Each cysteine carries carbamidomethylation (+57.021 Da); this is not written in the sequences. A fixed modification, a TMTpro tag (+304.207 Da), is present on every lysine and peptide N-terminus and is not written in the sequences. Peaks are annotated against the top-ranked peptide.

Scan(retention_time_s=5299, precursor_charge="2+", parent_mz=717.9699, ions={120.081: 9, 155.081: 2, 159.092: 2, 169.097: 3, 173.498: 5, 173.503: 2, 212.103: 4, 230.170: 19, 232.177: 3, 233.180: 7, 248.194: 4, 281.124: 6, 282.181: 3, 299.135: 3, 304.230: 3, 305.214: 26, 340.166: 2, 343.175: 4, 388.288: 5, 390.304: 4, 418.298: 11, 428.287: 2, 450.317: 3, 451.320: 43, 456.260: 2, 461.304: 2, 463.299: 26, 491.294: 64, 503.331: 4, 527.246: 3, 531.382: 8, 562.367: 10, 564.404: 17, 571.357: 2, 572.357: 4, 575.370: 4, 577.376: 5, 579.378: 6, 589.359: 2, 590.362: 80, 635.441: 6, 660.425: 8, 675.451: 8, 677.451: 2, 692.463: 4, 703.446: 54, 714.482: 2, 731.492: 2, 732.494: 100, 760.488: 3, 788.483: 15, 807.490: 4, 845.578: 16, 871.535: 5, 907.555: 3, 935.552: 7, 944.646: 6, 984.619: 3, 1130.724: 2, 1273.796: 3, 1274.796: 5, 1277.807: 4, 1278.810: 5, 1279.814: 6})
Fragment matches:
y1 451.320
y2 564.404
y3 635.441
y4 732.494
y5 845.578
y6 944.646
b1 491.294
b2 590.362
b3 703.446
b5 871.535
b6 984.619
y4-H2O 714.482
b2-H2O 572.357
a1 463.299
a2 562.367
a3 675.451
int PA 169.097
int IPA 282.181
imm W 159.092
whole tag 305.214
Call: WVIPALK
Estimated confidence: very strong, 99%
Formula: C58[13C]14H117N11[15N]4O14; Precursor error: -0.2 ppm; Matched intensity: 70%; Bonds covered: 6 of 6; Precursor neutral mass: 1433.925 Da
Probably mixed in: ILEQFPGGSIDLQK, 3+, precursor 718.42. Ions: b2 531.382, y2 579.378, b3 660.425, y3 692.463, b4 788.483, y4 807.490, b5 935.552

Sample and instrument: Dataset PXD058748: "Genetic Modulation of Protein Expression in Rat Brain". The sample under study is from Rattus norvegicus. Recorded for this sample: material: whole brain. Enzyme: trypsin. Mass spectrometer: Orbitrap Fusion. Fragmentation method: HCD.